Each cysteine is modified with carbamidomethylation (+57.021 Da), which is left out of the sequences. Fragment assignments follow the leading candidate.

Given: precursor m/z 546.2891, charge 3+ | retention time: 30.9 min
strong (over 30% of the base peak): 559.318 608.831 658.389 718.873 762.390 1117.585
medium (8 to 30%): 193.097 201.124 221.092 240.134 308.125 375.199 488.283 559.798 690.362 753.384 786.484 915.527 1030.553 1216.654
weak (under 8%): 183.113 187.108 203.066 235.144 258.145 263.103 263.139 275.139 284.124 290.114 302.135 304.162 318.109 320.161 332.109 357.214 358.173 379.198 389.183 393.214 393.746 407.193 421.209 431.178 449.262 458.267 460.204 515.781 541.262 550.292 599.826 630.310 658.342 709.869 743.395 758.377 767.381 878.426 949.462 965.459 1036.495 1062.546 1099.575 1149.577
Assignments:
304.162 y2
375.199 y3
488.283 y4
559.318 y5
658.389 y6
786.484 y7
393.746 y7^2+
915.527 y8
458.267 y8^2+
1030.553 y9
515.781 y9^2+
1117.585 y10
1216.654 y11
608.831 y11^2+
690.362 y12^2+
718.873 y13^2+
762.390 y14^2+
201.124 b2
258.145 b3
421.209 b4
1149.577 b11
358.173 y3-NH3
449.262 y8-H2O^2+
1099.575 y10-H2O
550.292 y10-H2O^2+
599.826 y11-H2O^2+
709.869 y13-H2O^2+
753.384 y14-H2O^2+
183.113 b2-H2O
240.134 b3-H2O
658.342 b13-H2O^2+
393.214 a4
187.108 int(VS)
193.097 int(GY-CO)
203.066 int(SD)
221.092 int(GY)
235.144 int(YV-CO)
263.139 int(YV)
284.124 int(VSD-H2O)
290.114 int(SGY-H2O)
302.135 int(VSD)
308.125 int(SGY)
320.161 int(GYV)
332.109 int(SDE)
357.214 int(EKV)
407.193 int(SGYV)
431.178 int(VSDE)
460.204 int(SDEK)
Call: LSGYVSDEKVAIAER
Estimated probability: 0.99
Mods: none
Formula: C71H117N19O25
Monoisotopic mass: 1635.8468 Da
Share of listed intensity explained: 92%
Bonds covered: 13 of 14
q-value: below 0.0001
From protein: Lon protease homolog, mitochondrial (PIM1, G0S8D7)
Organism: Chaetomium thermophilum
Precursor neutral mass: 1635.845 Da
Order not fixed by the main ion series: E14-R15

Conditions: The sample originates from Thermochaetoides thermophila. Recorded for this sample: material: purified mitochondrial complex I. The protease here was trypsin. Peptides were fragmented with HCD and the spectra were recorded on Orbitrap Fusion Lumos.